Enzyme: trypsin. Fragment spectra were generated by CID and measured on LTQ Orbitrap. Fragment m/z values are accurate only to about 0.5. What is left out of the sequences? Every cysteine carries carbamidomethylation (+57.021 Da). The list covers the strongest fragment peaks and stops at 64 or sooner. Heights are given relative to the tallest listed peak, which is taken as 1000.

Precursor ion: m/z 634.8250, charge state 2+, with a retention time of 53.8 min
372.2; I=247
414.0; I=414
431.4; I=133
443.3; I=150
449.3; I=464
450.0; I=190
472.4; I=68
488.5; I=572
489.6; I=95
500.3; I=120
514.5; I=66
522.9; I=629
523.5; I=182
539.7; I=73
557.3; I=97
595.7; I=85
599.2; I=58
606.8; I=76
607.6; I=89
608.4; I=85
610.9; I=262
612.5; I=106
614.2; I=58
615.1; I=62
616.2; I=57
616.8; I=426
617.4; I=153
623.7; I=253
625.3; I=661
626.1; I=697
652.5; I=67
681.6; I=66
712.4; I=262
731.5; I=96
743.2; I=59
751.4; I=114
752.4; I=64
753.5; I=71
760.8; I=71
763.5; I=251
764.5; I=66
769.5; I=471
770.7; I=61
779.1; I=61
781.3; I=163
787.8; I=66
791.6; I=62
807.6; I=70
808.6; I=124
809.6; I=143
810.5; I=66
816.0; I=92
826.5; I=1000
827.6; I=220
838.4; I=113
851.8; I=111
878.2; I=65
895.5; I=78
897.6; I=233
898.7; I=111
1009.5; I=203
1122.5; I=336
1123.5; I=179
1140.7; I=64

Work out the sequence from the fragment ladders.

The precursor m/z of 634.8250 at charge 2+ translates to a neutral mass of 1267.635 Da.

y series, read from the C-terminus, beginning at water plus a proton (19.018):
y(n) 431.4: +412.4 = a gap (residues unknown)
y(n) 488.5: +57.1 = G
y(n) 625.3: +136.8 = H
y(n) 712.4: +87.1 = S
y(n) 769.5: +57.1 = G
y(n) 826.5: +57.0 = G
y(n) 897.6: +71.1 = A
From the last y ion to the intact peptide (MH+): 371.0 = a gap (residues unknown)

b-ion series, N-terminus onward, starting at 1.007 (a proton):
b(n) 372.2: +371.2 = a gap (residues unknown)
b(n) 443.3: +71.1 = A
b(n) 500.3: +57.0 = G
b(n) 557.3: +57.0 = G
b(n) 781.3: +224.0 = maybe H + S; order not shown
b(n) 838.4: +57.1 = G
b(n) 895.5: +57.1 = G
b(n) 1009.5: +114.0 = N
b(n) 1122.5: +113.0 = L/I
Final b -> MH+ less water: 128.1 = K/Q

Reading, N- to C-terminus: [371.2]AGGSHGGNL(K/Q) (unresolved stretches are given as masses). L stands for leucine or isoleucine, which have the same mass.

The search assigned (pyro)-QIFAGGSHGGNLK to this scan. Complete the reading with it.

371.2 Da is (pyro)-QIF, whose residues add up to 371.185.
The whole peptide comes to 1267.631 Da, against 1267.635 measured.

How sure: 0.99
Marked peaks:
- 372.2: b3
- 414.0: y9²⁺
- 431.4: y4
- 443.3: b4
- 449.3: y10²⁺
- 472.4: a5
- 488.5: y5
- 489.6: y5 iso1
- 500.3: b5
- 522.9: y11²⁺
- 557.3: b6
- 625.3: y6
- 626.1: precursor-H2O²⁺
- 712.4: y7
- 751.4: y8-H2O
- 753.5: a8
- 763.5: b8-H2O
- 764.5: b8-H2O iso1
- 769.5: y8
- 770.7: y8 iso1
- 781.3: b8
- 826.5: y9
- 827.6: y9 iso1
- 838.4: b9
- 895.5: b10
- 897.6: y10
- 898.7: y10 iso1
- 1009.5: b11
- 1122.5: b12
- 1123.5: b12 iso1
- 1140.7: y12-NH3